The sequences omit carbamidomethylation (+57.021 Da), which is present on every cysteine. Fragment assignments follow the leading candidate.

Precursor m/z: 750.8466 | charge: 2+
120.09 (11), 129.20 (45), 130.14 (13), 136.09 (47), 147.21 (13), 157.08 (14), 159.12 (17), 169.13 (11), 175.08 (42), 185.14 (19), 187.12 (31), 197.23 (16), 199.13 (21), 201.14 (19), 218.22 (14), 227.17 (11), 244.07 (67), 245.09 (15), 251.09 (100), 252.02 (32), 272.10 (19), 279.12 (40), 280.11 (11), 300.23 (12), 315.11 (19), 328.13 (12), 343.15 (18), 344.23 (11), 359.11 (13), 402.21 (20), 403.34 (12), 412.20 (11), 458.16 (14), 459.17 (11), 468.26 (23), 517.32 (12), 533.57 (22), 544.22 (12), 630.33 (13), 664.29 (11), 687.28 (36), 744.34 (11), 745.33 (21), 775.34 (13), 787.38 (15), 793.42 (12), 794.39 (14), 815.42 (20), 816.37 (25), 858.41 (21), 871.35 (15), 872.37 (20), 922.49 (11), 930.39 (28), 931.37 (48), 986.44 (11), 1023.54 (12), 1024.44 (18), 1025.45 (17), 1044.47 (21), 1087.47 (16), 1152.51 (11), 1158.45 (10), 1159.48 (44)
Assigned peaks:
147.21  y1 +K
218.22  y2 +A
402.21  y4 +AL
517.32  y5 +D
630.33  y6 +I
793.42  y7 +Y
279.12  b2 +DY
871.35  b8
129.20  y1-H2O
201.14  y2-NH3
1152.51  b11-H2O
251.09  a2
136.09  imm(Y)
Top candidate: DYADDGAYIDALAK (prob. 99%)
PTMs: none | Formula: C66H97N15O25 | Bond coverage: 7 of 13 | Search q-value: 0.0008 | Observed mass: 1499.679 Da

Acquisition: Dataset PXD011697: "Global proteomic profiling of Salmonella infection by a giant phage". The sample is from Salmonella phage SPN3US. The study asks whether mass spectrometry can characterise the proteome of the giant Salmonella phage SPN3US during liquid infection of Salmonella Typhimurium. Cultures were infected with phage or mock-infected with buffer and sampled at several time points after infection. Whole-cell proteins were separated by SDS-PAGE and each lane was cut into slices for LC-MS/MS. Sample details: material: cells; medium: M9CA medium with glucose. Protease: trypsin. The instrument was Orbitrap Fusion Lumos. Fragment m/z values are accurate only to about 0.5.